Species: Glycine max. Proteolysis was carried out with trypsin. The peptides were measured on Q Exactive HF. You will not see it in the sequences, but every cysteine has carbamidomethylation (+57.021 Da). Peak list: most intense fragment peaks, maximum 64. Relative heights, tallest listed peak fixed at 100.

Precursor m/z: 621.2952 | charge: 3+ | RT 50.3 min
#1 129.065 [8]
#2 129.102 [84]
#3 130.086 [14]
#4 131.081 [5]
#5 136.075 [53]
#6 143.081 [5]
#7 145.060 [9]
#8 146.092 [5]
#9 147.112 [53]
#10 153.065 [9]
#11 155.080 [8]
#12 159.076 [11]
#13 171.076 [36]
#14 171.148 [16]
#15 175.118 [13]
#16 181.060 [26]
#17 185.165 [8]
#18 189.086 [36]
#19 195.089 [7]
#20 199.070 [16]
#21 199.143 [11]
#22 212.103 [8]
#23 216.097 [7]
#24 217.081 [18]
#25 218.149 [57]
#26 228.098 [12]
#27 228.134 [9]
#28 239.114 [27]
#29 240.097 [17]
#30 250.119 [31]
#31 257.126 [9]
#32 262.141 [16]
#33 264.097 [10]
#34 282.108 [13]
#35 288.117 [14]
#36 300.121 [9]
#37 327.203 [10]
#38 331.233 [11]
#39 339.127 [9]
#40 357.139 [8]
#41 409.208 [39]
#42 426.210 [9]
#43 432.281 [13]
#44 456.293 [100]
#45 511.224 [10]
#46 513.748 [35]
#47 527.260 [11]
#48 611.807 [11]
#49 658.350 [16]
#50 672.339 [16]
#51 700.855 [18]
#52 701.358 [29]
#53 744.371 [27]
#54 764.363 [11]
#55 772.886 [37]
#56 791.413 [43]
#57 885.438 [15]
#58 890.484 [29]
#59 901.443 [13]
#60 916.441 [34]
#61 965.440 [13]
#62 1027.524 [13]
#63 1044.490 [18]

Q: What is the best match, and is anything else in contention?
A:
1. ESTGSGTNTHVETETLAK (0.99)

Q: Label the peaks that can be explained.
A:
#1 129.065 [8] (n/a)
#2 129.102 [84] (y1-H2O)
#3 130.086 [14] (y1-NH3)
#4 131.081 [5] (n/a)
#5 136.075 [53] (n/a)
#6 143.081 [5] (n/a)
#7 145.060 [9] (n/a)
#8 146.092 [5] (n/a)
#9 147.112 [53] (y1)
#10 153.065 [9] (n/a)
#11 155.080 [8] (n/a)
#12 159.076 [11] (n/a)
#13 171.076 [36] (n/a)
#14 171.148 [16] (n/a)
#15 175.118 [13] (n/a)
#16 181.060 [26] (n/a)
#17 185.165 [8] (n/a)
#18 189.086 [36] (a2)
#19 195.089 [7] (n/a)
#20 199.070 [16] (b2-H2O)
#21 199.143 [11] (n/a)
#22 212.103 [8] (n/a)
#23 216.097 [7] (n/a)
#24 217.081 [18] (b2)
#25 218.149 [57] (y2)
#26 228.098 [12] (n/a)
#27 228.134 [9] (n/a)
#28 239.114 [27] (n/a)
#29 240.097 [17] (n/a)
#30 250.119 [31] (n/a)
#31 257.126 [9] (n/a)
#32 262.141 [16] (n/a)
#33 264.097 [10] (n/a)
#34 282.108 [13] (n/a)
#35 288.117 [14] (n/a)
#36 300.121 [9] (b3-H2O)
#37 327.203 [10] (n/a)
#38 331.233 [11] (y3)
#39 339.127 [9] (n/a)
#40 357.139 [8] (b4-H2O)
#41 409.208 [39] (n/a)
#42 426.210 [9] (n/a)
#43 432.281 [13] (y4)
#44 456.293 [100] (n/a)
#45 511.224 [10] (n/a)
#46 513.748 [35] (n/a)
#47 527.260 [11] (n/a)
#48 611.807 [11] (n/a)
#49 658.350 [16] (n/a)
#50 672.339 [16] (y12 2+)
#51 700.855 [18] (y13 2+)
#52 701.358 [29] (y13 2+ isotope)
#53 744.371 [27] (y14 2+)
#54 764.363 [11] (y15-NH3 2+)
#55 772.886 [37] (y15 2+)
#56 791.413 [43] (y7)
#57 885.438 [15] (n/a)
#58 890.484 [29] (y8)
#59 901.443 [13] (n/a)
#60 916.441 [34] (n/a)
#61 965.440 [13] (n/a)
#62 1027.524 [13] (y9)
#63 1044.490 [18] (n/a)

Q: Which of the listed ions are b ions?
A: b2.

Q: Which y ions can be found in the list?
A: y1, y2, y3, y4, y7, y8, y9, y12, y13, y14 and y15.

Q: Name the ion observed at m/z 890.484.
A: The peak at m/z 890.484 belongs to y8, i.e. the last 8 residues (VETETLAK), charge 1+.